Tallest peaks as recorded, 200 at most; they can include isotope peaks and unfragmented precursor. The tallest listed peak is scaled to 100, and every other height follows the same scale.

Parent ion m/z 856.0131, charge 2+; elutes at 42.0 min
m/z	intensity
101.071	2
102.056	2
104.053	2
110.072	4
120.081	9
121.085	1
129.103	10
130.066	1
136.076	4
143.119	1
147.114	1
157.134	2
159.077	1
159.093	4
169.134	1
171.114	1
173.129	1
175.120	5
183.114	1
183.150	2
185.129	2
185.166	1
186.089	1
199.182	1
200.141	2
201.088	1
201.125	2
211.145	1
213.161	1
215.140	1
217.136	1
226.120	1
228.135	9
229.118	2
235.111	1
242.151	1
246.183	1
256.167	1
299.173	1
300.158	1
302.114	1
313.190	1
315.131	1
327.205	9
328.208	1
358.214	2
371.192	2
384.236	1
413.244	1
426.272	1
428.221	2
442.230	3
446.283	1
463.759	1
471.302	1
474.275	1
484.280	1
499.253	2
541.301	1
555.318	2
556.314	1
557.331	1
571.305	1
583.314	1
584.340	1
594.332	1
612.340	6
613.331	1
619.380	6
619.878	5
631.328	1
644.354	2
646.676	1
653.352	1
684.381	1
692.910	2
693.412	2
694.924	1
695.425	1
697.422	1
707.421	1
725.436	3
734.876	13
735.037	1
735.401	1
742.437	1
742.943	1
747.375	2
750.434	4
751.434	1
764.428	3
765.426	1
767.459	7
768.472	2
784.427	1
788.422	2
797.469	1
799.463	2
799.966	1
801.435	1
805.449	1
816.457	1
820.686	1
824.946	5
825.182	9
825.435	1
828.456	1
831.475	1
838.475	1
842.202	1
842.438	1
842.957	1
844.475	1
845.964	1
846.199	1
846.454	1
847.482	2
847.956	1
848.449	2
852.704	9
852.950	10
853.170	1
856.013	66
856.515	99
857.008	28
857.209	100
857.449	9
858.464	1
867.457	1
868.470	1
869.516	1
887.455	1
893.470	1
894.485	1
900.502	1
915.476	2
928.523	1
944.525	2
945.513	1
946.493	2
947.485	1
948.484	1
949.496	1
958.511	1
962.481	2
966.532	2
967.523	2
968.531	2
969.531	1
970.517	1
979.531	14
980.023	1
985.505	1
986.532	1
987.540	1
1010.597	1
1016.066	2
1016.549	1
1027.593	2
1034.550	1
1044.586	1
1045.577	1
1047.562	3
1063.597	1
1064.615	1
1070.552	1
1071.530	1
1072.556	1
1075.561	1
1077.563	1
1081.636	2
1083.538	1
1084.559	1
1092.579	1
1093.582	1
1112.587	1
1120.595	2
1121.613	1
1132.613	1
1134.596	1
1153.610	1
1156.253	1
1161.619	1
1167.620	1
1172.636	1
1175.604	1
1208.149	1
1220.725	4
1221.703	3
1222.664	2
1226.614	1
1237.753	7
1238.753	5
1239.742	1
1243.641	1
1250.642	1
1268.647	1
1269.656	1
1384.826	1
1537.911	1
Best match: INVFPIFIPPLRER [0.99]
Chemical formula: C83H131N21O18
Theoretical neutral mass: 1709.9981 Da
Share of listed intensity explained: 39%
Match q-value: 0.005
From protein: Nif-specific regulatory protein (nifA-1, Q72AP3)
Observed mass: 1710.012 Da
Order taken from the database: P5-I6, P9-E13
Marked peaks: 102.056 immonium E | 120.081 immonium F | 121.085 immonium F iso1 | 175.120 y1+ | 200.141 a2+ | 228.135 b2+ | 327.205 b3+ | 328.208 b3+ iso1 | 358.214 int(FPI) | 471.302 int(PIFI) | 474.275 b4+ | 556.314 y4-NH3+ | 619.380 y10++ | 619.878 y10++ iso1 | 692.910 y11++ | 693.412 y11++ iso1 | 695.425 b12-H2O++ | 742.437 y12++ | 742.943 y12++ iso1 | 750.434 y6-NH3+ | 751.434 y6-NH3+ iso1 | 767.459 y6+ | 799.463 y13++ | 799.966 y13++ iso1 | 831.475 b7+ | 847.482 p-NH3++ | 856.013 p++ | 856.515 p++ iso1 | 1010.597 y8-NH3+ | 1027.593 y8+ | 1220.725 y10-NH3+ | 1237.753 y10+ | 1238.753 y10+ iso1 | 1384.826 y11+

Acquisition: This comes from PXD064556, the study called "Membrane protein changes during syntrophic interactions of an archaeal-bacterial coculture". Organisms in this study: Nitratidesulfovibrio vulgaris str. Hildenborough and Methanococcus maripaludis S2. Sample details: material: whole cells; medium: CCMA medium, anaerobic, 37 °C; time: stationary phase. Digestion was done with trypsin. Note that the data were acquired on Orbitrap Exploris 480 with HCD fragmentation.